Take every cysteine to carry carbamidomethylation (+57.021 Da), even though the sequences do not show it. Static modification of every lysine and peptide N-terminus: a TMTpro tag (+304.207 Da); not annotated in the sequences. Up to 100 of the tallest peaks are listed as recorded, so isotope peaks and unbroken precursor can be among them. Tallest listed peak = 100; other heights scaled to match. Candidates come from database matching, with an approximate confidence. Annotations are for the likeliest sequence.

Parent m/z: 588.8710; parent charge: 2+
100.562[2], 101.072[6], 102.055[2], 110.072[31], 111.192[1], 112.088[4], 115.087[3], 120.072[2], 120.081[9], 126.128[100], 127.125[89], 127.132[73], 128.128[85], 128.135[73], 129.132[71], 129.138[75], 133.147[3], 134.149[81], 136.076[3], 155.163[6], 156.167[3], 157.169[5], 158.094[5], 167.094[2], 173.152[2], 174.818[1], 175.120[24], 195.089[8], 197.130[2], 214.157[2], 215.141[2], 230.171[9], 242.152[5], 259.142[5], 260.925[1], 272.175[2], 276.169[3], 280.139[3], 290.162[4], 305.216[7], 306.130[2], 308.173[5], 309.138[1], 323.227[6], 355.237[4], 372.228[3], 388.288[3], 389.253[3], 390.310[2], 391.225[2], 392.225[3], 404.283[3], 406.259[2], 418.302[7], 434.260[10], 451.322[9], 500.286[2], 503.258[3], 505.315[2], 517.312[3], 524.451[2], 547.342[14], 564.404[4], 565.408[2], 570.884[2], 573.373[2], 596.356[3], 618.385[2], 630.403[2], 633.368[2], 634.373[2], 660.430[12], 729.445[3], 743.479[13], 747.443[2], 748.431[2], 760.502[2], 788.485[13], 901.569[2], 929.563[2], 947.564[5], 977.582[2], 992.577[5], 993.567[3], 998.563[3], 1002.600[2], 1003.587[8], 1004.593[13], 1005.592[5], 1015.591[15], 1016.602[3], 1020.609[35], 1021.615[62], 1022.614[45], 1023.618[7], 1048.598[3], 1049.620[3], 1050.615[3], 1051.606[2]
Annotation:
- 175.120: y_1 +R
- 276.169: y_2 +T
- 389.253: y_3 +L
- 517.312: y_4 +Q
- 630.403: y_5 +I
- 743.479: y_6 +L
- 434.260: b_1 +E
- 547.342: b_2 +L
- 660.430: b_3 +I
- 788.485: b_4 +Q
- 901.569: b_5 +L
- 158.094: y_1-NH3
- 259.142: y_2-NH3
- 372.228: y_3-NH3
- 500.286: y_4-NH3
- 406.259: a_1
- 355.237: LIQ internal
- 101.072: imm Q
- 102.055: imm E
- 112.088: imm R-NH3
- 305.216: whole tag
- 126.128: tag reporter
- 127.125: tag reporter
- 127.132: tag reporter
- 128.128: tag reporter
- 128.135: tag reporter
- 129.132: tag reporter
- 129.138: tag reporter
- 133.147: tag reporter
- 134.149: tag reporter
Sequence: ELIQLTR (doubtful, 35%); EILQITR (doubtful, 30%); EILQLTR (doubtful, 30%)

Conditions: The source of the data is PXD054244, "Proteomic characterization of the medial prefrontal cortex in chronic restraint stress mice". Species of origin: Mus musculus. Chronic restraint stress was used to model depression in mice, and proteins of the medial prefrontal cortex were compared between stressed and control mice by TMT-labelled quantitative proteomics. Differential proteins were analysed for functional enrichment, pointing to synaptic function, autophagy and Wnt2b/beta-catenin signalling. Sample conditions: material: medial prefrontal cortex. Proteins were cut into peptides with trypsin. These spectra were measured on Orbitrap Fusion Lumos.